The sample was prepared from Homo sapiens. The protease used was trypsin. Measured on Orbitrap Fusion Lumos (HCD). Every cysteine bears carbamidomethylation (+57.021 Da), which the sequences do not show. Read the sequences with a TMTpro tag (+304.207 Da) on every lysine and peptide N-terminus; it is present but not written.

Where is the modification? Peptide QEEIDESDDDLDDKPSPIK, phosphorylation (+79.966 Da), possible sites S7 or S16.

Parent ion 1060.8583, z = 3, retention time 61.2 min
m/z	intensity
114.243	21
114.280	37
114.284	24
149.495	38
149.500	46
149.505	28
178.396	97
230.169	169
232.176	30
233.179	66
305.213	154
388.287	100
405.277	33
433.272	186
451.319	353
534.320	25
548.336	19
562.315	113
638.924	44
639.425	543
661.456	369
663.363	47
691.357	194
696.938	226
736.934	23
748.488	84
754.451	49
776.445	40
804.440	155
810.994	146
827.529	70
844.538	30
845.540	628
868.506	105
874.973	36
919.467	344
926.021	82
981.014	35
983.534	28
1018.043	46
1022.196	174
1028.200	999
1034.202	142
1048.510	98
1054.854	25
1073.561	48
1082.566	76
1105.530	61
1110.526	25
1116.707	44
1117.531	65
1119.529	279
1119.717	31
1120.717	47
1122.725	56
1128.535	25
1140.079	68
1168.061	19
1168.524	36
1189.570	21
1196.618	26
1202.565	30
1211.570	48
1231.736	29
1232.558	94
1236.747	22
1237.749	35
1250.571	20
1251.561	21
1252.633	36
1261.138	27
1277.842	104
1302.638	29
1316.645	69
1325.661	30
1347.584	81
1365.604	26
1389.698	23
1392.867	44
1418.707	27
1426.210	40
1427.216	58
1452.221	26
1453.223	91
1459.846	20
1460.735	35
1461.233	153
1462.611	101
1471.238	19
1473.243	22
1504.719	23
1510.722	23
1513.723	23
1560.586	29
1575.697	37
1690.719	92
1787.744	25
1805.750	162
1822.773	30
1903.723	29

The modification is located at S7, i.e. QEEIDES[Phospho]DDDLDDKPSPIK. S7, not S16, is consistent with y6++ at 639.425, y7++ at 696.938 and y5 at 845.540.

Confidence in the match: 0.99
Matched peaks: 305.213 -> intact tag | 405.277 -> a1 | 433.272 -> b1 | 451.319 -> y1 | 534.320 -> a2 | 548.336 -> int DK | 562.315 -> b2 | 639.425 -> y6++ | 661.456 -> y3 | 663.363 -> a3 | 691.357 -> b3 | 696.938 -> y7++ | 748.488 -> y4 | 754.451 -> y8++ | 776.445 -> a4 | 804.440 -> b4 | 810.994 -> y9++ | 827.529 -> y5-H2O | 845.540 -> y5 | 868.506 -> y10++ | 919.467 -> b5 | 926.021 -> y11++ | 983.534 -> y12++ | 1018.043 -> y13-H3PO4++ | 1028.200 -> p-H3PO4+++ | 1048.510 -> b6 | 1054.854 -> p-H2O+++ | 1082.566 -> y14-H3PO4++ | 1117.531 -> b7-H3PO4 | 1119.529 -> b14-H3PO4++ | 1140.079 -> y15-H3PO4++ | 1168.061 -> b15-H3PO4++ | 1168.524 -> b14++ | 1196.618 -> y16-H3PO4++ | 1211.570 -> b16-H3PO4++ | 1232.558 -> b8-H3PO4 | 1251.561 -> b16-H2O++ | 1261.138 -> y17-H3PO4++ | 1277.842 -> y6 | 1316.645 -> b18-H3PO4++ | 1325.661 -> y18-H3PO4++ | 1347.584 -> b9-H3PO4 | 1392.867 -> y7 | 1462.611 -> b10-H3PO4 | 1560.586 -> b10 | 1575.697 -> b11-H3PO4 | 1690.719 -> b12-H3PO4 | 1805.750 -> b13-H3PO4 | 1903.723 -> b13